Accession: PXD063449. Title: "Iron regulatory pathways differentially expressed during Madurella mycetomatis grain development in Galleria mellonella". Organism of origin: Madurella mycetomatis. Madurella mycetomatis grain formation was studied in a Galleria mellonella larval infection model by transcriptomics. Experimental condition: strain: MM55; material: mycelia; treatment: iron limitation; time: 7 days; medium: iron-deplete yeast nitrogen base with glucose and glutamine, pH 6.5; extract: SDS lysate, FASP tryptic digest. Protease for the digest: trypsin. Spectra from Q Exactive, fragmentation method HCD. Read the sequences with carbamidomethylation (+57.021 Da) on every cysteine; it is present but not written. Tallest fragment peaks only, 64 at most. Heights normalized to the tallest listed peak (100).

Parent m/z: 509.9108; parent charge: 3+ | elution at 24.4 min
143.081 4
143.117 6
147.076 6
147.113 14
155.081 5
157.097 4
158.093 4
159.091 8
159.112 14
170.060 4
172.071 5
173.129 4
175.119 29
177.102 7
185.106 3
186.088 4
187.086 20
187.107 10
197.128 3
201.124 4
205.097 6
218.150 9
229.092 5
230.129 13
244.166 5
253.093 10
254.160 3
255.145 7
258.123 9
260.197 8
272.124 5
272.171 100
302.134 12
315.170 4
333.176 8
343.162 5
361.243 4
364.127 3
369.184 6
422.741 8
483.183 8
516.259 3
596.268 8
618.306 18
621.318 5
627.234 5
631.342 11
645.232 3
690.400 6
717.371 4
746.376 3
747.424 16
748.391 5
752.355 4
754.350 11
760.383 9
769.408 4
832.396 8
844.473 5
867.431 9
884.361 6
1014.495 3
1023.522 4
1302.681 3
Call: FGDGQGVITEHDPR
Assignment confidence: 0.90
Modified residues: none
Mass error: -0.5 ppm
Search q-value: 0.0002
Protein: Heterokaryon incompatibility protein 6, OR allele (MMYC01_208111, A0A175VW75)
Species: Madurella mycetomatis
Residues the ladder does not order: F1-G2, D3-Q5, G6-V7, T9-D12
Matched peaks:
272.171 → y2
175.119 → y1
187.086 → b2-H2O
754.350 → y6
867.431 → y7
483.183 → internal TEHD
177.102 → a2
255.145 → y2-NH3
205.097 → b2
369.184 → y3-H2O
1023.522 → y9
158.093 → y1-NH3
254.160 → y2-H2O